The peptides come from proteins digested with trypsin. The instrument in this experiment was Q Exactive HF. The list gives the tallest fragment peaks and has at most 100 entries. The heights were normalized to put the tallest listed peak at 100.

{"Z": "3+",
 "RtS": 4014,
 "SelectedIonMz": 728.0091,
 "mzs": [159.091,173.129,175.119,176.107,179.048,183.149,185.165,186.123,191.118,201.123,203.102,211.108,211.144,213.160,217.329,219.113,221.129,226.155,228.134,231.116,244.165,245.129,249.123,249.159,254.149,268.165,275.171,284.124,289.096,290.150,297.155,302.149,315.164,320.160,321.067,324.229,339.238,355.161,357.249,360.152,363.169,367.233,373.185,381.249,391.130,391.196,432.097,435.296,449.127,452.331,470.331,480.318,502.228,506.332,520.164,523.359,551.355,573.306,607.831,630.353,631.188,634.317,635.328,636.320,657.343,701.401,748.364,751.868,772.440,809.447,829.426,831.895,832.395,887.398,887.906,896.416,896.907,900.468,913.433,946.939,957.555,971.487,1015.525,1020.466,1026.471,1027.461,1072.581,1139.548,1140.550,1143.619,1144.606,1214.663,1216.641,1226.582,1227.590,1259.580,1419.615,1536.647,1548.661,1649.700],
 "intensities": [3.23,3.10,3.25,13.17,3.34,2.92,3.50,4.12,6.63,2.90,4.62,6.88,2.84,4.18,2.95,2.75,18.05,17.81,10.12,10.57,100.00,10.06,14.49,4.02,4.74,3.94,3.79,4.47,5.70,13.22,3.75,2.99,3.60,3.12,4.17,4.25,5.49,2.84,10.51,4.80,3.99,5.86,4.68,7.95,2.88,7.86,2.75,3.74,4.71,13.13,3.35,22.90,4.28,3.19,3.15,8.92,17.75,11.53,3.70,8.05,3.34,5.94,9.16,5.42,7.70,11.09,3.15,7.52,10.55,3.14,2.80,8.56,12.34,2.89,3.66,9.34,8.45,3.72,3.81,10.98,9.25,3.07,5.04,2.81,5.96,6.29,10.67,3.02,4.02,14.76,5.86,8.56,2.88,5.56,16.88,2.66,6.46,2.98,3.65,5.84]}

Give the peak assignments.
{"y2 +PK": 244.165, "y3 +L": 357.249, "y4 +L": 470.331, "y6 +AC(+57.02)": 701.401, "y7 +A": 772.440, "y8 +K(+57.02)": 957.555, "y9 +D": 1072.581, "y10 +A": 1143.619, "y11 +A": 1214.663, "y11^2+": 607.831, "y13^2+ +C(+57.02)Q": 751.868, "y14^2+ +C(+57.02)": 831.895, "y15^2+ +E": 896.416, "y16^2+ +T": 946.939, "y17^2+ +F": 1020.466, "b3 +AAF": 290.150, "b4 +T": 391.196, "y2-18": 226.155, "y3-18": 339.238, "y15-18^2+": 887.398, "y15-17^2+": 887.906, "b4-18": 373.185, "b5-18": 502.228, "int(AFT-18)": 302.149, "int(AFT)": 320.160, "int(LLP)": 324.229, "int(TEC(+57.02))": 391.130, "int(C(+57.02)C(+57.02)Q)": 449.127, "int(C(+57.02)C(+57.02)QA)": 520.164, "y14^2+ iso1": 832.395}

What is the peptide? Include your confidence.
  AAFTEC(+57.02)C(+57.02)QAADK(+57.02)AAC(+57.02)LLPK, 90%

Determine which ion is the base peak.
Ion: y2. m/z: 244.165. Corresponds to the last 2 residues (PK), charge 1+.

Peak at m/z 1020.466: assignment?
The ion at m/z 1020.466 is y17^2+, corresponding to the last 17 residues (FTECCQAADKAACLLPK), charge 2+.

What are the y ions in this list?
y2, y3, y4, y6, y7, y8, y9, y10, y11, y13, y14, y15, y16 and y17.